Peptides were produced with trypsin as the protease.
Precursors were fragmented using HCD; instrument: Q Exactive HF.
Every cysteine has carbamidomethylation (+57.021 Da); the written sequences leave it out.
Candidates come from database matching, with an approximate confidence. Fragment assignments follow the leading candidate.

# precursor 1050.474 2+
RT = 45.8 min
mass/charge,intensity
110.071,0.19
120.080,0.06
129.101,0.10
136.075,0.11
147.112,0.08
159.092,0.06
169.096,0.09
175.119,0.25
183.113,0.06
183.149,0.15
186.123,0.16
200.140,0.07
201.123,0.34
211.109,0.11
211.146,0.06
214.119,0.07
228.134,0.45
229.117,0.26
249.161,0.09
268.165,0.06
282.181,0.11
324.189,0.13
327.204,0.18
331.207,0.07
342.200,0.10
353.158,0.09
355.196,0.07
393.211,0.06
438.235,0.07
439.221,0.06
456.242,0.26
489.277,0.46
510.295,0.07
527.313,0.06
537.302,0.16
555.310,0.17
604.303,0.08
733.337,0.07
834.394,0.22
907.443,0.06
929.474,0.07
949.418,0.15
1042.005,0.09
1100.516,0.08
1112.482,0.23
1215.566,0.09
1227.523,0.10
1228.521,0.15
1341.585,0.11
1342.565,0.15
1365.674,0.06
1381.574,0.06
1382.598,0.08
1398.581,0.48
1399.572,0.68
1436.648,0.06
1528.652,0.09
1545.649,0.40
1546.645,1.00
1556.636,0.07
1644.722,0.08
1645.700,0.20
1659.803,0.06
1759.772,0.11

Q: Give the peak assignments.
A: y1 +R at 175.119 | y3 +GV at 331.207 | y5 +GT at 489.277 | y6 +D at 604.303 | y7 +E at 733.337 | y8 +T at 834.394 | y9 +D at 949.418 | y10 +Y at 1112.482 | y11 +D at 1227.523 | y13 +GN at 1398.581 | y14 +F at 1545.649 | y15 +V at 1644.722 | b2 +EV at 229.117 | b3 +L at 342.200 | b4 +N at 456.242 | b5 +V at 555.310 | y13-NH3 at 1381.574 | b2-H2O at 211.109 | b3-H2O at 324.189 | b4-H2O at 438.235 | b4-NH3 at 439.221 | b5-H2O at 537.302 | a2 at 201.123 | int(NV-CO) at 186.123 | int(LN-CO) at 200.140 | int(NV) at 214.119 | int(LN) at 228.134 | int(VLN) at 327.204 | Imm-F at 120.080 | Imm-Y at 136.075 | y13+i at 1399.572

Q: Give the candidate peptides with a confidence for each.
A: EVLNVFGNDYDTEDGTGVR
Certainty: 99%

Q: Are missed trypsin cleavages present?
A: Count: 0.

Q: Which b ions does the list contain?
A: b2, b3, b4 and b5.